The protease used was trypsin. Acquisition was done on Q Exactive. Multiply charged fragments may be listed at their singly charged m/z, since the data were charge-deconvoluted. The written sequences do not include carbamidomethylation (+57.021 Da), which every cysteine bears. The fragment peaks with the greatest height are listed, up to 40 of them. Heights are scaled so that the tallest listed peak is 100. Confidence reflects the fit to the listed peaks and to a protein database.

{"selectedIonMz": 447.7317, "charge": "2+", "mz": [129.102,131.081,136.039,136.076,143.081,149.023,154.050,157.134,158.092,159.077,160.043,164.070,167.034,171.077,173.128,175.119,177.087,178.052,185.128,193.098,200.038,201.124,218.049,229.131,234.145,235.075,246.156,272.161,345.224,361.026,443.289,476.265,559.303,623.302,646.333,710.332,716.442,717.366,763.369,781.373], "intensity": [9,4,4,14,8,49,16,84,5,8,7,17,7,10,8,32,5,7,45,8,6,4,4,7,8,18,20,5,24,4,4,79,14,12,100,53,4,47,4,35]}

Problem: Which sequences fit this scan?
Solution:
1) LASM[+15.9949]MVAR (98%)

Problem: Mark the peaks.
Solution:
internal AS-CO	131.081
a2	157.134
y1-NH3	158.092
internal AS	159.077
y1	175.119
b2	185.128
y2-NH3	229.131
internal SM[+15.9949]	235.075
y2	246.156
b3	272.161
y3	345.224
y4	476.265
y5-CH4SO	559.303
y5	623.302
y6-CH4SO	646.333
y6	710.332
y7-CH4SO	717.366
y7	781.373

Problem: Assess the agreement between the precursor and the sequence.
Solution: theoretical_mz=447.7304; error=+2.9 ppm.

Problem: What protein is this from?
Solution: Small ribosomal subunit protein uS7 (rpsG, Q31PV3), residues 22 to 29.

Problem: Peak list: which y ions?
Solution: y1, y2, y3, y4, y5, y6 and y7.